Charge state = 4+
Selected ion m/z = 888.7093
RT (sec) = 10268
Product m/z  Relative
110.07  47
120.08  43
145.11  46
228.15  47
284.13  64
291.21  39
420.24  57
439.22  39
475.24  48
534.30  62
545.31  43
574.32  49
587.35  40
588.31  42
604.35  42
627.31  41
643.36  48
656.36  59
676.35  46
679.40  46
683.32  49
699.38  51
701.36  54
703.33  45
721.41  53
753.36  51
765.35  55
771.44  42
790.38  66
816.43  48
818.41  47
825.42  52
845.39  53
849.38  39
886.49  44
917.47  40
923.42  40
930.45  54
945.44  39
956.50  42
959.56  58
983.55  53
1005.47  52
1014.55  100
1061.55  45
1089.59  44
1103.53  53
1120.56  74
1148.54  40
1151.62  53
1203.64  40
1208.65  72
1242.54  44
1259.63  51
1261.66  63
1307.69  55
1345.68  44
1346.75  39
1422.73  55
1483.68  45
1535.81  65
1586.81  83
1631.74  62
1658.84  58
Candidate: [iTRAQ4plex]-SLGGIK[iTRAQ4plex]DMNGLPDAIFVIDVGHENIAVLEAR [strong]
Modified residues: an iTRAQ 4-plex tag on the N-terminus and an iTRAQ 4-plex tag on K6
Molecular formula: C152[13C]6H259N41[15N]2O47S
Monoisotopic mass: 3550.9061 Da
Precursor error: -27.6 ppm
Bond coverage: 11 of 30
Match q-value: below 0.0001
Observed mass: 3550.808 Da
Annotated peaks:
110.07	imm(H)
120.08	imm(F)
145.11	tag ion
587.35	y(5)
959.56	b(7)
983.55	y(18)(2+)
1014.55	y(9)
1089.59	y(20)(2+)
1151.62	y(10)
1208.65	y(11)
1261.66	b(10)
1307.69	y(12)
1345.68	y(25)-H2O(2+)
1422.73	y(13)
1535.81	y(14)

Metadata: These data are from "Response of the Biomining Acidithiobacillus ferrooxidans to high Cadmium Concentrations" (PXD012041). Organism of origin: Acidithiobacillus ferrooxidans ATCC 53993. Sample conditions: strain: ATCC 53993; material: cells; itraq mix: control (114), adapted to 100 mM CdSO4 (115), 60 min shock in 75 mM CdSO4 (116). The proteins were cleaved with trypsin. Data were collected on TripleTOF 5600.